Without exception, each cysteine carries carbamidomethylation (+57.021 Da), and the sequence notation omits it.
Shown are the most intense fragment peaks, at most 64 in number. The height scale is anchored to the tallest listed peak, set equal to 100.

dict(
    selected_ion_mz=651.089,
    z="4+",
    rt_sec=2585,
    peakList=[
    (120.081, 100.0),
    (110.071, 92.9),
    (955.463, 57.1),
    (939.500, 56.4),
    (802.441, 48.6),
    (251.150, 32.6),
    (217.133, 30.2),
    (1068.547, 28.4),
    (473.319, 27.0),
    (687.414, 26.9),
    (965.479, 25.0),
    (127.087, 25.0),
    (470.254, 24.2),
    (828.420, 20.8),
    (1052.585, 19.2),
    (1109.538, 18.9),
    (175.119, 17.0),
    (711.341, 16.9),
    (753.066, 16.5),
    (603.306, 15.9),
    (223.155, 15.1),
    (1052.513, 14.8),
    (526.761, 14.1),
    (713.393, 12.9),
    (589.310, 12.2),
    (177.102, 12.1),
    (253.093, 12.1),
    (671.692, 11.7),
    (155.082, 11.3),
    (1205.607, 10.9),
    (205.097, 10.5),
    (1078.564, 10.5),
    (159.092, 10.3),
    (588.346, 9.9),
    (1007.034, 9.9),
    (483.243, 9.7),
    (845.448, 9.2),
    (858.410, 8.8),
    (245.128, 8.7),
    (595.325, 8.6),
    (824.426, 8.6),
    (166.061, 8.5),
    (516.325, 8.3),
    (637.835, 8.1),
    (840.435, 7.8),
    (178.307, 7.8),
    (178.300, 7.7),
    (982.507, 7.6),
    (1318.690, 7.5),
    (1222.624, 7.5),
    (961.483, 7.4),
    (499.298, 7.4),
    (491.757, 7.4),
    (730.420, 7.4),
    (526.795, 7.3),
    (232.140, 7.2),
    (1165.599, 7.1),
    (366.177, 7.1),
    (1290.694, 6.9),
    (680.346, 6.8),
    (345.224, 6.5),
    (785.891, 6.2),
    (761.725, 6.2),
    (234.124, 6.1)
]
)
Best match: unknown
Neutral mass: 2600.327 Da

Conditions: The biological source of the sample is Scylla paramamosain. Peptides were produced with trypsin as the protease. Data were collected with HCD fragmentation on Orbitrap Fusion Lumos.